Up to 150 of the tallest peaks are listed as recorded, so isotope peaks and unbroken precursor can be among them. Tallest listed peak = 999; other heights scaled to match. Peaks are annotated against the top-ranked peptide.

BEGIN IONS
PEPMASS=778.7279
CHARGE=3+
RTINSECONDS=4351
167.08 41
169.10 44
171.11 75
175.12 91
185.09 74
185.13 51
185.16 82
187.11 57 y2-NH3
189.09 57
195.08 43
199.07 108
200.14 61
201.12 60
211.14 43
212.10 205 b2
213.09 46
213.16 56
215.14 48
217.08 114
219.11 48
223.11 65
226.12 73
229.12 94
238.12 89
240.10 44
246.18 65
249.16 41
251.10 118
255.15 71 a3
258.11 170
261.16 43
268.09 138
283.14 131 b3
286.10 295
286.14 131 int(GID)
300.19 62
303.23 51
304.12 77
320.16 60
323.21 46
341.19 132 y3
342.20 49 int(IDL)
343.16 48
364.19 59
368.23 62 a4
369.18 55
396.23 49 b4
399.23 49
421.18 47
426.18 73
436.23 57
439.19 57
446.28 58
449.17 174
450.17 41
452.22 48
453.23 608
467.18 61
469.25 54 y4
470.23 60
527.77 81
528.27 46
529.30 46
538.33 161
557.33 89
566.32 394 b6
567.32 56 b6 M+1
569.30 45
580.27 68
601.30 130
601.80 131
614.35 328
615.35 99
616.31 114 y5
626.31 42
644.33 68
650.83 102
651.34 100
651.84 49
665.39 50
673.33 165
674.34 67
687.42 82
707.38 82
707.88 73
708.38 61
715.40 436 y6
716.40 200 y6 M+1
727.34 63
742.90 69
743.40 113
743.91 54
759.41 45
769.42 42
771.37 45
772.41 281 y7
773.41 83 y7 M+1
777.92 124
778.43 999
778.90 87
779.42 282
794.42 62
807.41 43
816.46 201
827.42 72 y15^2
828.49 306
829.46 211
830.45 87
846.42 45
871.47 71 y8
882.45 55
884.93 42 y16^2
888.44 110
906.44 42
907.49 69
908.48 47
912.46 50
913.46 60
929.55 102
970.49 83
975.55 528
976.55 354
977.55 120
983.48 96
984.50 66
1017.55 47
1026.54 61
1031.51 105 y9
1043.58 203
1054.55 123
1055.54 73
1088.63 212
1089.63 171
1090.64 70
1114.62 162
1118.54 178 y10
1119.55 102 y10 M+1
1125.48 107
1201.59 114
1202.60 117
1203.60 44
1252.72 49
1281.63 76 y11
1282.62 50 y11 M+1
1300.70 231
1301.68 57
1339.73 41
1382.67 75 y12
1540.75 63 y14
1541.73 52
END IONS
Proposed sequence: (cam)-GPAIGIDLGTTYSC(cam)VGVFQHGK 0.70; else something else 0.30
Measured neutral mass: 2333.162 Da

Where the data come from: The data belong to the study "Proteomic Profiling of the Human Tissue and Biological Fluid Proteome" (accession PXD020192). The material is from Homo sapiens. Sample conditions: material: medulla oblongata; clinical group: normal. Digestion enzyme: trypsin. The fragmentation method was HCD, and the measurements were made on Q Exactive HF.